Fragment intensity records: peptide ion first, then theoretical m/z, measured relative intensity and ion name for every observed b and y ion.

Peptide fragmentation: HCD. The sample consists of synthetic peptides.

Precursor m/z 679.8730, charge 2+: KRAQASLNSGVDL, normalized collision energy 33
132.102 37 y(1)
247.129 100 y(2)
285.203 7 b(2)
321.688 4 b(6) 2+
346.197 8 y(3)
378.230 7 b(7) 2+
435.251 20 b(8) 2+
478.767 25 b(9) 2+
484.299 17 b(4)
490.251 20 y(5)
507.278 72 b(10) 2+
555.336 26 b(5)
556.812 46 b(11) 2+
614.326 100 b(12) 2+
642.368 20 b(6)
755.452 39 b(7)
869.495 57 b(8)
956.527 13 b(9)
1013.549 77 b(10)
1112.617 22 b(11)
1227.644 13 b(12)

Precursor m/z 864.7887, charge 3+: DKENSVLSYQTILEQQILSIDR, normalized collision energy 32
175.119 36 y(1)
244.129 6 b(2)
290.146 25 y(2)
373.172 5 b(3)
403.230 19 y(3)
437.219 1 b(8) 2+
486.777 2 y(8) 2+
487.215 6 b(4)
490.262 100 y(4)
574.247 6 b(5)
582.780 3 b(10) 2+
603.346 79 y(5)
633.304 14 b(11) 2+
673.315 18 b(6)
689.846 2 b(12) 2+
716.430 51 y(6)
746.388 1 b(13) 2+
786.399 22 b(7)
810.909 1 b(14) 2+
844.489 40 y(7)
873.431 15 b(8)
874.939 1 b(15) 2+
938.968 4 b(16) 2+
972.547 43 y(8)
995.510 1 b(17) 2+
1036.495 9 b(9)
1101.590 56 y(9)
1164.553 8 b(10)
1214.674 53 y(10)
1265.601 10 b(11)
1327.758 9 y(11)
1378.685 8 b(12)
1428.806 8 y(12)
1491.769 3 b(13)
1556.864 1 y(13)
1620.812 2 b(14)

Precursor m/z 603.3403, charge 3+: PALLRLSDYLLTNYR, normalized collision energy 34
169.097 22 b(2)
175.119 8 y(1)
276.187 3 b(5) 2+
282.181 4 b(3)
333.682 2 y(5) 2+
338.182 4 y(2)
376.245 2 b(7) 2+
433.758 34 b(8) 2+
452.225 14 y(3)
515.290 9 b(9) 2+
551.366 2 b(5)
553.273 68 y(4)
571.832 3 b(10) 2+
666.357 75 y(5)
707.378 5 y(11) 2+
751.482 2 b(7)
763.920 20 y(12) 2+
779.441 19 y(6)
820.462 69 y(13) 2+
855.981 100 y(14) 2+
866.509 46 b(8)
942.504 18 y(7)
1029.573 38 b(9)
1057.531 3 y(8)
1142.657 16 b(10)
1144.563 3 y(9)
1255.741 1 b(11)
1257.647 3 y(10)

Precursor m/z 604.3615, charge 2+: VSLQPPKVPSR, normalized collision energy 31
175.119 6 y(1)
187.108 7 b(2)
300.192 3 b(3)
342.214 5 y(6) 2+
359.204 10 y(3)
390.740 49 y(7) 2+
428.250 7 b(4)
458.272 3 y(4)
511.311 4 y(9) 2+
554.827 7 y(10) 2+
586.367 3 y(5)
683.420 18 y(6)
780.473 100 y(7)
849.519 2 b(8)
908.531 7 y(8)
1021.615 3 y(9)

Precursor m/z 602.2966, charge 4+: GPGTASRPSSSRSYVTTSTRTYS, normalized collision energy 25
106.050 1 y(1)
155.081 14 b(2)
212.103 5 b(3)
313.151 4 b(4)
384.188 1 b(5)
497.583 1 b(15) 3+
531.266 2 b(16) 3+
627.321 2 b(7)
675.000 11 y(18) 3+
698.679 30 y(19) 3+
714.342 3 y(6)
732.361 17 y(20) 3+
745.871 2 b(15) 2+
751.368 100 y(21) 3+
767.712 4 b(22) 3+
796.395 2 b(16) 2+
815.389 2 y(7)
890.429 2 y(16) 2+

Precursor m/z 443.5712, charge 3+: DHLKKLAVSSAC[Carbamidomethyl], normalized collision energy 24
179.048 100 y(1)
250.086 7 y(2)
253.093 20 b(2)
366.177 7 b(3)
403.748 2 b(7) 2+
453.282 5 b(8) 2+
496.798 4 b(9) 2+
540.314 17 b(10) 2+
575.833 68 b(11) 2+
806.488 1 b(7)
905.557 1 b(8)

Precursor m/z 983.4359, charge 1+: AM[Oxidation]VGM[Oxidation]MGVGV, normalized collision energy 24
219.080 1 b(2)
318.148 1 b(3)
375.170 3 b(4)
462.238 3 y(5)
522.205 13 b(5)
609.273 6 y(6)
653.246 28 b(6)
666.295 11 y(7)
710.267 17 b(7)
765.363 30 y(8)
809.335 100 b(8)
866.357 19 b(9)
912.399 2 y(9)

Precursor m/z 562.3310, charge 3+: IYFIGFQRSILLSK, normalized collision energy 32
147.113 14 y(1)
234.145 37 y(2)
277.155 30 b(2)
347.229 14 y(3)
424.223 6 b(3)
460.313 6 y(4)
546.332 4 y(9) 2+
574.843 33 y(10) 2+
631.385 34 y(11) 2+
660.429 2 y(6)
704.919 100 y(12) 2+
786.451 40 y(13) 2+
816.530 2 y(7)
944.589 3 y(8)
1091.657 2 y(9)
1112.589 2 b(9)
1148.679 17 y(10)
1225.673 4 b(10)
1261.763 3 y(11)
1338.757 4 b(11)

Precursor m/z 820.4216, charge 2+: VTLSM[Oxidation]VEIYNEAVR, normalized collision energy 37
175.119 34 y(1)
201.123 34 b(2)
274.187 6 y(2)
345.224 20 y(3)
401.239 5 b(4)
474.267 6 y(4)
548.275 7 b(5)
588.310 24 y(5)
751.373 61 y(6)
864.457 63 y(7)
993.500 100 y(8)
1092.568 67 y(9)
1239.604 2 y(10)
1326.636 7 y(11)